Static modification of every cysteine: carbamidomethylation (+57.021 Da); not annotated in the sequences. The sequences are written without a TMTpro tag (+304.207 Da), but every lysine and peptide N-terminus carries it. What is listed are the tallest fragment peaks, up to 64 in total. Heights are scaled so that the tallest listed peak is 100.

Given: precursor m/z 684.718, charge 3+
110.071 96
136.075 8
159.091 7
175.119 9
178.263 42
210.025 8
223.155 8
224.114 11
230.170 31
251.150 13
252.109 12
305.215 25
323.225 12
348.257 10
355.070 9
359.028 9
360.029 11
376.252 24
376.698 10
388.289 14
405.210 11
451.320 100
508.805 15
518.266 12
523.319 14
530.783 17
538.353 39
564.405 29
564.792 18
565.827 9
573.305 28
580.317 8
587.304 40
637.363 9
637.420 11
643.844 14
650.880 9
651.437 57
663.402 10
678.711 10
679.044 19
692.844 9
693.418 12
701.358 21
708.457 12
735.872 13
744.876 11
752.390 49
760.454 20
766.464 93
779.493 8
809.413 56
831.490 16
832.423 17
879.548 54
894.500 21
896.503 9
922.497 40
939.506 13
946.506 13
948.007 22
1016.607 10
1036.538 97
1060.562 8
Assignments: y_1 at 451.320, y_2 at 564.405, y_3 at 651.437, y_4 at 766.464, y_5 at 879.548, y_6 at 1016.607, y_6 2+ at 508.805, y_7 2+ at 565.827, y_9 2+ at 650.880, b_1 at 376.252, b_2 at 523.319, b_3 at 637.363, b_4 at 752.390, b_5 at 809.413, b_6 at 922.497, b_7 at 1036.538, b_8 2+ at 587.304, b_9 2+ at 643.844, b_10 2+ at 701.358, b_11 2+ at 744.876, b_10-NH3 2+ at 692.844, b_11-H2O 2+ at 735.872, a_1 at 348.257, a_6 at 894.500, precursor-H2O 3+ at 678.711, precursor-NH3 3+ at 679.044, internal HL-CO at 223.155, internal NH-CO at 224.114, internal HL at 251.150, internal NH at 252.109, immonium H at 110.071, cleaved tag at 305.215
Call: AFNDGLNHLDSLK
Conf.: high, 99%
Elemental formula: C79[13C]14H148N20[15N]4O27 | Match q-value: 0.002 | Specificity: one end was not made by the enzyme

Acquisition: In terms of species, the sample is from Mus musculus. Conditions of this sample: material: heart. Digestion protease: trypsin. Instrument: Orbitrap Fusion Lumos, HCD.